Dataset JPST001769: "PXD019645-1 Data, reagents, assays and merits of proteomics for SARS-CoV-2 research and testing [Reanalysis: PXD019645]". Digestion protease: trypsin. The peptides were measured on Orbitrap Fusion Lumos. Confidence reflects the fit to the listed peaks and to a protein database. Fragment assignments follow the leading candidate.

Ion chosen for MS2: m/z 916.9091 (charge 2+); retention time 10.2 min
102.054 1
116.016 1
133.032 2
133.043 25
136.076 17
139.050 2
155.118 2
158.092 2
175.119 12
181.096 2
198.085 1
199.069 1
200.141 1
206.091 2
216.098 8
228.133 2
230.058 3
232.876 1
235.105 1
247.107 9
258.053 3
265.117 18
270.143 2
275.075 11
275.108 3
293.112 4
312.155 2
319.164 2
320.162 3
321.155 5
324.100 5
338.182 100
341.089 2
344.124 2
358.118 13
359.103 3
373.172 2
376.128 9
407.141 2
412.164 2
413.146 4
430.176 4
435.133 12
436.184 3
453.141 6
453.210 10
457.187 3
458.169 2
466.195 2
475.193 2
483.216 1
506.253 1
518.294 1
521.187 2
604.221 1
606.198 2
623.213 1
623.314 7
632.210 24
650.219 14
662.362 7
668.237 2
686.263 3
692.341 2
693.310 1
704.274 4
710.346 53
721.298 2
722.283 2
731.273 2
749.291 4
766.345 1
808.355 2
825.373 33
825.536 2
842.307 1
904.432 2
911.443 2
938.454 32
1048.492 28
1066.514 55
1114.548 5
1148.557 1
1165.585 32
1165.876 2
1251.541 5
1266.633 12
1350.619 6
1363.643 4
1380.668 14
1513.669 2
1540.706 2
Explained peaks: y1 +R = 175.119, y2 +Y = 338.182, y3 +D = 453.210, y5 +GI = 623.314, y6 +S = 710.346, y7 +D = 825.373, y8 +L = 938.454, y9 +Q = 1066.514, y10 +V = 1165.585, y11 +T = 1266.633, y12 +N = 1380.668, y13 +C[+57.0215] = 1540.706, b2 +EY = 293.112, b3 +C[+57.0215] = 453.141, b5 +NT = 668.237, y1-NH3 = 158.092, y2-NH3 = 321.155, y3-NH3 = 436.184, y6-H2O = 692.341, y10-NH3 = 1148.557, y12-NH3 = 1363.643, b3-H2O = 435.133, b5-H2O = 650.219, b6-H2O = 749.291, a1 = 102.054, a2 = 265.117, int. NT-H2O = 198.085, int. VQ-CO = 200.141, int. NT = 216.098, int. VQ = 228.133, int. YC[+57.0215] = 324.100, int. C[+57.0215]NT-H2O = 358.118, int. LDSG = 373.172, int. C[+57.0215]NT = 376.128, immonium C(cam) = 133.043, immonium Y = 136.076
Call: EYC[+57.0215]NTVQLDSGIDYR 99%
PTMs: carbamidomethylation on C3; Molecular formula: C77H117N21O29S; Theoretical neutral mass: 1831.8047 Da; Cleavages seen: 12 of 14; Measured neutral mass: 1831.804 Da; Order not shown by the fragments: E1-Y2, G11-I12